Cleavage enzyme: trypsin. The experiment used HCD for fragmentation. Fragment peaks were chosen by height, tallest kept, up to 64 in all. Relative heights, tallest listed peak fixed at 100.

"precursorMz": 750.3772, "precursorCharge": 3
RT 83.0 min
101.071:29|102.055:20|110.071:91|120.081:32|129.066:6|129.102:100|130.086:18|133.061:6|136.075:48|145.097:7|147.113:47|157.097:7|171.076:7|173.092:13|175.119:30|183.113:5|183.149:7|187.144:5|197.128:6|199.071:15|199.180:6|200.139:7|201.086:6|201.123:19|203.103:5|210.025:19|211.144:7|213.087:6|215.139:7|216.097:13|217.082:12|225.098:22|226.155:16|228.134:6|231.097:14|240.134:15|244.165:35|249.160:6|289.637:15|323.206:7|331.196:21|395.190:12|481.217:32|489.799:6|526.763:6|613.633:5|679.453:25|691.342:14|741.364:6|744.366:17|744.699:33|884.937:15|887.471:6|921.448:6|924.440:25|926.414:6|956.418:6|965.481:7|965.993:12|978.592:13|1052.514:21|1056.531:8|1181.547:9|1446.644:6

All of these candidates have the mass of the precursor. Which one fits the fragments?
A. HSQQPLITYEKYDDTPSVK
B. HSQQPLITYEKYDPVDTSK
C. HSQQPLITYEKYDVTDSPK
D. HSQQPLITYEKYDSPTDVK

Pick C, HSQQPLITYEKYDVTDSPK. The b and y ions that match come to 11 for A, 11 for B, 13 for C and 11 for D.

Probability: 0.99
Fragment annotation:
147.113,y1 +K
244.165,y2 +P
331.196,y3 +S
924.440,y8
1052.514,y9 +K
526.763,y9^2
1181.547,y10 +E
884.937,y15^2
1056.531,y18^2 +SQQ
225.098,b2 +HS
481.217,b4 +QQ
289.637,b5^2 +P
691.342,b6 +L
129.102,y1-H2O
130.086,y1-NH3
226.155,y2-H2O
157.097,y3-H2O^2
887.471,b8-H2O
744.366,parent-H2O^3
744.699,parent-NH3^3
183.113,internal-VT-H2O
183.149,internal-PL-CO
187.144,internal-IT-CO
197.128,internal-IT-H2O
199.071,internal-TD-H2O
201.123,internal-VT
211.144,internal-PL
215.139,internal-IT
216.097,internal-SQ
217.082,internal-TD
101.071,imm Q
102.055,imm E
110.071,imm H
136.075,imm Y